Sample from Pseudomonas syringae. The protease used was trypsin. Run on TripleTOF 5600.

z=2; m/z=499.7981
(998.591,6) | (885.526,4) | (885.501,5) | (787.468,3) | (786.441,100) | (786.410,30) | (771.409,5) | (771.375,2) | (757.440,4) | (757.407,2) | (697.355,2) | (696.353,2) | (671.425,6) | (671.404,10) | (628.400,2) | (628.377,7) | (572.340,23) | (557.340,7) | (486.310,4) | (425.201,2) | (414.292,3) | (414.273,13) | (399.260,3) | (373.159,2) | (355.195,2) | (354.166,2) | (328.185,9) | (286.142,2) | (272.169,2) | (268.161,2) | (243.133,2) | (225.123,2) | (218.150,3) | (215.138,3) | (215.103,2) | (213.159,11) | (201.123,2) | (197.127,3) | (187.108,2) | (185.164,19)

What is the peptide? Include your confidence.
LVDVASPVAK
Confidence in the match: very high

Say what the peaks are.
{"a2": 185.16, "internal VD-CO": 187.11, "internal PV": 197.13, "y2-NH3": 201.12, "b2": 213.16, "internal VD": 215.10, "y2": 218.15, "internal DVA": 286.14, "b3": 328.19, "internal VASP": 355.20, "y4": 414.27, "y6": 572.34, "y7": 671.40, "y8": 786.44, "y9": 885.50, "prec": 998.59}

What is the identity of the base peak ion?
The peak at m/z 786.441 comes from y8, that is, the last 8 residues (DVASPVAK), charge 1+.

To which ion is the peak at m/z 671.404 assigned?
Peak at m/z 671.404, assigned y7: the last 7 residues (VASPVAK), charge 1+.

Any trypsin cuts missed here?
No.

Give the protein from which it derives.
Transporter (BW686_24620, A0A244EK04), residues 62 to 71; number of other genes with the same peptide: 6.